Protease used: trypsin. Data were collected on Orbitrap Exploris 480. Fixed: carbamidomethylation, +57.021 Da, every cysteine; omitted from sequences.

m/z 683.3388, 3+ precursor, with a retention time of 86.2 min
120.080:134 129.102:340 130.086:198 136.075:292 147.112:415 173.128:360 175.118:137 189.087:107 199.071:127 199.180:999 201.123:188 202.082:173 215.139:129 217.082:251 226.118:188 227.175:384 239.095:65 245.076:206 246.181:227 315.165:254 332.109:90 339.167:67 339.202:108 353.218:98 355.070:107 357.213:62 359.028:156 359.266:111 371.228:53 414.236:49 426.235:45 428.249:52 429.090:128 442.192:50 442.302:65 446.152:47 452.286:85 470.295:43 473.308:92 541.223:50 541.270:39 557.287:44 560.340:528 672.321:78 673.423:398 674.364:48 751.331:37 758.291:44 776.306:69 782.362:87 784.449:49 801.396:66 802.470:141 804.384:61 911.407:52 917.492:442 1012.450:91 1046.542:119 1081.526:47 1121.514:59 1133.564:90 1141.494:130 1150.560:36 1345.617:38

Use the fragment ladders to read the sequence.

The precursor ion (m/z 683.3388, charge 3+) has a neutral mass of 2046.995 Da.

y series, read from the C-terminus, beginning at water plus a proton (19.018):
y1 147.112: +128.094 = K
y2 246.181: +99.069 = V
y3 359.266: +113.085 = L/I
y4 473.308: +114.042 = N
y5 560.340: +87.032 = S
y6 673.423: +113.083 = L/I
y7 802.470: +129.047 = E
y8 917.492: +115.022 = D
y9 1046.542: +129.050 = E
y10 1133.564: +87.022 = S
Delta mass, final y ion to intact peptide (MH+): 914.44 = residues not identified by this step

Reading the b ions from the N-terminus, with a proton (1.007) as the start:
b2 227.175: +226.168 = maybe L/I + L/I
b4 371.228: +144.053 = tentatively G + S, order unknown
b5 470.295: +99.067 = V
b ion 801.396: +331.101 = residues not identified by this step

Joining the ladders at b 801.396 and y 1133.564: 114.05 = N

Partial sequence: [226.168][144.053]V[331.101]NSEDELSNLVK. Read L as L or I.

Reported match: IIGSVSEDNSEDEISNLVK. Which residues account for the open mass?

226.168 = II (calculated 226.168)
144.053 = GS (calculated 144.053)
331.101 = SED (calculated 331.102)
Total: 2046.996 Da calculated, 2046.995 Da from the precursor.

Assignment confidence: 99%
Marked peaks:
- y1-H2O, 129.102
- y1-NH3, 130.086
- y1, 147.112
- internal IS-CO, 173.128
- internal SE-CO, 189.087
- internal SE-H2O, 199.071
- a2, 199.180
- internal IS, 201.123
- internal NS, 202.082
- internal SE, 217.082
- b2, 227.175
- internal ED, 245.076
- y2, 246.181
- internal ISN, 315.165
- internal SED, 332.109
- b4-H2O, 353.218
- internal IGSV, 357.213
- y3, 359.266
- b4, 371.228
- internal SNLV, 414.236
- internal ISNL, 428.249
- a5, 442.302
- internal SEDN, 446.152
- b5-H2O, 452.286
- b5, 470.295
- y4, 473.308
- y5, 560.340
- y6, 673.423
- y7-H2O, 784.449
- b8, 801.396
- y7, 802.470
- y8, 917.492
- y9, 1046.542
- y10, 1133.564
- y12-NH3, 1345.617